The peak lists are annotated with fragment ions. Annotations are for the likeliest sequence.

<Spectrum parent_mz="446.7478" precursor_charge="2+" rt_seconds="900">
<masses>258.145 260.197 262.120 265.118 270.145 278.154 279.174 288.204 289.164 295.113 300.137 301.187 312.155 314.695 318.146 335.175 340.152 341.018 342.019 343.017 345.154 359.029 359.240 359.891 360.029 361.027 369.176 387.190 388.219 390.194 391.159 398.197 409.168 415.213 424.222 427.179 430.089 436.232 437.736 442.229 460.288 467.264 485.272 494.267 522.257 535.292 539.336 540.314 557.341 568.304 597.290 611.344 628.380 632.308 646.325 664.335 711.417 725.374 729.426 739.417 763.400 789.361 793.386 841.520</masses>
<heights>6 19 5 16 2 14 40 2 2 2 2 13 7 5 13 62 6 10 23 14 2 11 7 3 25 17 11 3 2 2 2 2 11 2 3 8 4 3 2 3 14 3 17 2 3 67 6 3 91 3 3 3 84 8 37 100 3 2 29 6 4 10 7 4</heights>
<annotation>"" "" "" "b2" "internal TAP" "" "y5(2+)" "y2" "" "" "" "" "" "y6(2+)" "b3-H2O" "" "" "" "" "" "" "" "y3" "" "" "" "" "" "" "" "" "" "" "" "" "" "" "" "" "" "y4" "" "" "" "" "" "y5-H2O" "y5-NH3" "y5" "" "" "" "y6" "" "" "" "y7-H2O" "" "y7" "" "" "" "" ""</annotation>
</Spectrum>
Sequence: YTAPTAIR
Confidence: 50%
Runners-up: YTAPTALR, probability 50%
Observed mass: 891.481 Da

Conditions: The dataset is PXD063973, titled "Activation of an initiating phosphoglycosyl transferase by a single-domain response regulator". The biological material was derived from Myxococcus xanthus DK 1622. Sample details: strain: DK1622 background; material: cells. For digestion, trypsin was used. Instrument used: Orbitrap Exploris 480. Fragmentation used: HCD.